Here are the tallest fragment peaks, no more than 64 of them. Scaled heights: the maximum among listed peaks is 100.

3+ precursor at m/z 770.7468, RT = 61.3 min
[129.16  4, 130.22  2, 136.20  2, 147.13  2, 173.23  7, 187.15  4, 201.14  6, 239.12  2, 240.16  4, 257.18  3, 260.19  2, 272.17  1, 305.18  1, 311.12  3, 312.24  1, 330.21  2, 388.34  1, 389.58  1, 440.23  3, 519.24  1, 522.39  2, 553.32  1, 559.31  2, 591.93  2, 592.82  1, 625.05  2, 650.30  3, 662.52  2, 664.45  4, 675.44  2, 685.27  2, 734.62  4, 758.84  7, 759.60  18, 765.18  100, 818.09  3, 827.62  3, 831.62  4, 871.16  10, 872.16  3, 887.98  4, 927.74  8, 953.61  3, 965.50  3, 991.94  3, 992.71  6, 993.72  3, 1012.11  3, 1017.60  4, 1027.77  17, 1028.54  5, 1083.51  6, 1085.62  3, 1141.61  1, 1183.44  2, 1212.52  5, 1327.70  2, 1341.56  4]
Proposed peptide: QQAELSSVREHTLAQLMQLK
Confidence: 99%
Molecular formula: C98H168N30O32S
Calculated mass: 2309.2162 Da
Matched intensity: 52%
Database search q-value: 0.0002
Taxon: Mus musculus
Fragment assignments: y1 = 147.13, b2-H2O = 239.12, b2-NH3 = 240.16, b2 = 257.18, b3-NH3 = 311.12, b4-NH3 = 440.23, y12^2 = 734.62, prec-H2O^3 = 765.18, y14^2 = 827.62, y15^2 = 871.16, y16^2 = 927.74, y17^2 = 991.94, y18^2 = 1027.77

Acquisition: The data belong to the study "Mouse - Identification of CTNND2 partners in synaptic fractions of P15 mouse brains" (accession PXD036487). Taxonomy: Mus musculus. Experimental condition: strain: Swiss; material: brain synaptic membrane fraction; time: postnatal day 15. Proteolysis was carried out with trypsin. Mass spectrometer: Orbitrap Fusion. Fragmentation method: HCD. The fragment scans are low resolution (about ±0.5 m/z).